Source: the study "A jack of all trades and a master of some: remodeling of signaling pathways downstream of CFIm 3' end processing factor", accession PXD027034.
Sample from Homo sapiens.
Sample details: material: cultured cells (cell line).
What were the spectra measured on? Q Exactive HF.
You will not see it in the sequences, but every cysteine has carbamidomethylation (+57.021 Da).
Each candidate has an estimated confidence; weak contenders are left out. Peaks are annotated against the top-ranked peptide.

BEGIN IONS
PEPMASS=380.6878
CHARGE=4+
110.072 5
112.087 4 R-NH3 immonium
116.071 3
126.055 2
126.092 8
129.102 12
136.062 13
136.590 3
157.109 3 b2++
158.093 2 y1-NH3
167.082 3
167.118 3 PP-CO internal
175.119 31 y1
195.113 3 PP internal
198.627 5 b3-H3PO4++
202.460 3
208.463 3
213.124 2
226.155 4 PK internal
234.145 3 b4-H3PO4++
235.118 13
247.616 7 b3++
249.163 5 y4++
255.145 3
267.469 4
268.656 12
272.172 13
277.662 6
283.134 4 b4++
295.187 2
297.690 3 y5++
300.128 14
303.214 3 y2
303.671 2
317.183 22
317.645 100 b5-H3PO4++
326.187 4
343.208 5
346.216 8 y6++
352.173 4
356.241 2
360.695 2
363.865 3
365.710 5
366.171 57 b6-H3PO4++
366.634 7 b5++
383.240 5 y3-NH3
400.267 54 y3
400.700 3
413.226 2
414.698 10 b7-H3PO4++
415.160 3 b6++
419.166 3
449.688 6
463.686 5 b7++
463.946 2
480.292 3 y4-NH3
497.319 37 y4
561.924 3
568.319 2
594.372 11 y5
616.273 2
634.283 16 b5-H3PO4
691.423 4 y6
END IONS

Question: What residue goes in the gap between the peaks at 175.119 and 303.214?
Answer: Between the peaks lies a gap of 128.095, matching lysine (K), for which the residue mass is 128.095.

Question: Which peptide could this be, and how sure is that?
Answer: RRT[+79.9663]AS[+79.9663]PPPPPKR
Confidence: confident, 99%
Runners-up: none found

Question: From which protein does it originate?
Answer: Serine/arginine repetitive matrix protein 1 (SRRM1, Q8IYB3), residues 612 to 623.